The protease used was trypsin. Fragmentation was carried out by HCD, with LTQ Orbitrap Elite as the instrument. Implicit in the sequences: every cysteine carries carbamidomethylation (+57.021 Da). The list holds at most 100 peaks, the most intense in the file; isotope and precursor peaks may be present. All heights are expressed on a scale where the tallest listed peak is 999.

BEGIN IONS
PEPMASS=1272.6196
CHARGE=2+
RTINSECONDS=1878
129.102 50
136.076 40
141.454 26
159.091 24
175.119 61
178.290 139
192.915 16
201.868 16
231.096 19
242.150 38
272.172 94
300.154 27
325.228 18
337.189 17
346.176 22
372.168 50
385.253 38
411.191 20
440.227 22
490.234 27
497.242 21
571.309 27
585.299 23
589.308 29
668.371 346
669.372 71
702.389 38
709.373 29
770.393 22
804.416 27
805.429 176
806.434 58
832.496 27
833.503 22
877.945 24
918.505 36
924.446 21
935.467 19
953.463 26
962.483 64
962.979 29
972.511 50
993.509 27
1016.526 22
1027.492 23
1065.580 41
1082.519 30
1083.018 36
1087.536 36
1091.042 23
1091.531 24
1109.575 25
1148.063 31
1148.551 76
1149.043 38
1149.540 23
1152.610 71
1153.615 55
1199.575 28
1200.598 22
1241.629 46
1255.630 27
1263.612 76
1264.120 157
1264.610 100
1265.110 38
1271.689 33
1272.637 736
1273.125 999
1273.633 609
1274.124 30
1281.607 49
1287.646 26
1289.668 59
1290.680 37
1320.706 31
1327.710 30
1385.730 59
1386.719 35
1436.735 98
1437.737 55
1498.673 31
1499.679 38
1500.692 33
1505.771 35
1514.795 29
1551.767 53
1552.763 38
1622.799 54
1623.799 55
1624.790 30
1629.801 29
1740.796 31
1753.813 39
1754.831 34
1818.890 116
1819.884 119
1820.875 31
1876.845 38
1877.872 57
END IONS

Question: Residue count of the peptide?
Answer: Number of residues: 22.

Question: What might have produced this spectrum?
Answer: YSLQEGIMADFHSFIHPGEIPR
Estimated probability: 99%

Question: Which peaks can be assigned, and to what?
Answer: y1 = 175.119 | y2 = 272.172 | y3 = 385.253 | y5 = 571.309 | y6 = 668.371 | y7 = 805.429 | y8 = 918.505 | y9 = 1065.580 | y10 = 1152.610 | y11 = 1289.668 | y12 = 1436.735 | y13 = 1551.767 | y14 = 1622.799 | y17(2+) = 962.483 | b16 = 1876.845 | y17-H2O(2+) = 953.463 | y19-NH3(2+) = 1082.519 | b3-H2O = 346.176 | precursor-H2O(2+) = 1263.612 | int. LQ = 242.150 | int. EGI = 300.154 | int. FHS = 372.168 | imm. Y = 136.076 | y6 isotope = 669.372 | y7 isotope = 806.434 | y17(2+) isotope = 962.979 | y19-NH3(2+) isotope = 1083.018 | y10 isotope = 1153.615 | precursor-H2O(2+) isotope = 1264.120 | y11 isotope = 1290.680 | y12 isotope = 1437.737 | y13 isotope = 1552.763 | y14 isotope = 1623.799 | y14 2nd isotope = 1624.790